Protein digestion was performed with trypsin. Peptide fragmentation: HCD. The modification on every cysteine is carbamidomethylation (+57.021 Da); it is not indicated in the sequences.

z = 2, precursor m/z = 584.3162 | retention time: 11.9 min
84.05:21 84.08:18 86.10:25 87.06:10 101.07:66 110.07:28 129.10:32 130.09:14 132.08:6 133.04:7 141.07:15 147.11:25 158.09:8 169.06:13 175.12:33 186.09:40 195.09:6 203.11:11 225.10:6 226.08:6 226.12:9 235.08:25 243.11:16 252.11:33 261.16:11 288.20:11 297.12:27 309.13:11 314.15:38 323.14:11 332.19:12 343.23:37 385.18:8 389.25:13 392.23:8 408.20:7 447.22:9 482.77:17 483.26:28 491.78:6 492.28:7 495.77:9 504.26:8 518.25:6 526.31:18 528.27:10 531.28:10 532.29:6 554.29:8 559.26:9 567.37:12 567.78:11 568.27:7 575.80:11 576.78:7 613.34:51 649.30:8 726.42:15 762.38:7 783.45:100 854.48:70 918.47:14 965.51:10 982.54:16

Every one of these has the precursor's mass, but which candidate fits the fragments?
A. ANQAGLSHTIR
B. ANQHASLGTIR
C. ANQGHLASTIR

It is A, ANQAGLSHTIR. The b and y ion matches total 14 for A, 8 for B and 8 for C.

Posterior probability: 99%
Fragment ions: 84.05 immonium Q-NH3 | 86.10 immonium L/I | 87.06 immonium N | 101.07 immonium Q | 110.07 immonium H | 158.09 a2 | 169.06 b2-NH3 | 175.12 y1 | 186.09 b2 | 225.10 int SH | 243.11 int NQ | 288.20 y2 | 297.12 b3-NH3 | 314.15 b3 | 385.18 b4 | 389.25 y3 | 392.23 y7++ | 482.77 y9-H2O++ | 483.26 y9-NH3++ | 491.78 y9++ | 492.28 y9++ M+1 | 526.31 y4 | 575.80 precursor-NH3++ | 613.34 y5 | 726.42 y6 | 783.45 y7 | 854.48 y8 | 982.54 y9